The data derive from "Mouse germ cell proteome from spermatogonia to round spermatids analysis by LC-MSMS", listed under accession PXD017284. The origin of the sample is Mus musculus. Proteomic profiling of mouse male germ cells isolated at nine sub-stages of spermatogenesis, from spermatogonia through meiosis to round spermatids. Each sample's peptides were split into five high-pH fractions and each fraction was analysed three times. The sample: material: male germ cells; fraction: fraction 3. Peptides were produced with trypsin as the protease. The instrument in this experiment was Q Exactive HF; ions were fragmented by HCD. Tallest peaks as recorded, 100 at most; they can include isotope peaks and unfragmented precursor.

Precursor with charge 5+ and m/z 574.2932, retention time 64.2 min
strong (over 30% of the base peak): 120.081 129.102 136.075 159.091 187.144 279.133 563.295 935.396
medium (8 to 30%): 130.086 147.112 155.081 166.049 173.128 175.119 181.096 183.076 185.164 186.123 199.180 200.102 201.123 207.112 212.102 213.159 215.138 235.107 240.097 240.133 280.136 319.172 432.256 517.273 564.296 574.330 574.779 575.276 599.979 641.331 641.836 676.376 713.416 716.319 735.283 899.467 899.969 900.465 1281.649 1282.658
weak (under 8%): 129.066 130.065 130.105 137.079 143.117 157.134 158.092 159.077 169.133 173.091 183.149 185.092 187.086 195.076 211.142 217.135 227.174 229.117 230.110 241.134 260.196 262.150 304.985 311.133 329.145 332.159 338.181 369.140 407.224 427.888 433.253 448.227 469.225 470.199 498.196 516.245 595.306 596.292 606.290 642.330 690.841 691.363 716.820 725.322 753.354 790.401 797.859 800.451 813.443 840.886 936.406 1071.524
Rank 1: AQQEAWVEKPSFGKPLEEHLMISGR
Assignment confidence: 0.98
Alternatives: -
PTMs: none; Monoisotopic mass: 2866.4436 Da; Intensity explained: 37%; Cleavages seen: 10 of 24; Protein: Rho GTPase-activating protein 44 (Arhgap44, Q5SSM3); Order not shown by the fragments: A1-Q2, Q3-K9, P10-K14, P15-L16, S23-G24
Annotation:
imm F: 120.081
y1-NH3: 158.092
imm W: 159.091
y1: 175.119
b2-NH3: 183.076
b2: 200.102
b3-NH3: 311.133
y3: 319.172
int. QEA: 329.145
int. PSF: 332.159
y7^2: 407.224
y11^3: 427.888
y4: 432.256
int. PLEE: 469.225
int. PSFGK: 517.273
y5: 563.295
y5 isotope: 564.296
y16^3: 599.979
int. PLEEH: 606.290
y11^2: 641.331
y11^2 isotope: 641.836
y6: 676.376
y7: 813.443
y16^2: 899.467
y16^2 isotope: 899.969
y16^2 2nd isotope: 900.465
y9: 1071.524
y11: 1281.649
y11 isotope: 1282.658